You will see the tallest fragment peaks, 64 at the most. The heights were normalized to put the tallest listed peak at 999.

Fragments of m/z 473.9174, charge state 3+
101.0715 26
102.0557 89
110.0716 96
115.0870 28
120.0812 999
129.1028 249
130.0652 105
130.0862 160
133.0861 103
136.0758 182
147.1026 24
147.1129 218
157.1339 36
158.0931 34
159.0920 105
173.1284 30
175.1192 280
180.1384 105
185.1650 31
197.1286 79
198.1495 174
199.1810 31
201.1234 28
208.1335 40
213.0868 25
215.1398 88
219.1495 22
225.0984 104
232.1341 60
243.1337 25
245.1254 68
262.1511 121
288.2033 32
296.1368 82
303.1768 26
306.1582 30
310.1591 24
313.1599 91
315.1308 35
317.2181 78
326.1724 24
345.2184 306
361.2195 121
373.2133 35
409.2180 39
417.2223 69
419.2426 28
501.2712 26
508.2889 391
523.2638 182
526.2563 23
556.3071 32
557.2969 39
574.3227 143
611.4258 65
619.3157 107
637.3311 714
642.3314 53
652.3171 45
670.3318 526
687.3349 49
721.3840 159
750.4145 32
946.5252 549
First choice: SHALNFLEFVSR
Confidence: 99%
Error: -0.2 ppm
Matched intensity: 52%
Cleavages seen: 10 of 11
Protein match: 60S ribosomal export protein NMD3 (Tb07.29K4.160, Q57VU3)
Species: Trypanosoma brucei
Measured neutral mass: 1418.730 Da
Labelled peaks: y1 175.12, y2 262.15, y3 361.22, y4 508.29, y5 637.33, y6 750.41, b2 225.10, b3 296.14, b4 409.22, b5 523.26, b6 670.33, y1-17 158.09, y2-17 245.13, y5-18 619.32, b6-18 652.32, int LE-28 215.14, int LE 243.13, Imm-E 102.06, Imm-H 110.07, Imm-F 120.08

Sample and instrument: The sample under study is from Trypanosoma brucei. Experimental condition: material: cells; time: bloodstream form. The digestion used trypsin. The spectra were recorded on Q Exactive. Where isotope peaks gave a fragment's charge, it was converted to its singly charged m/z.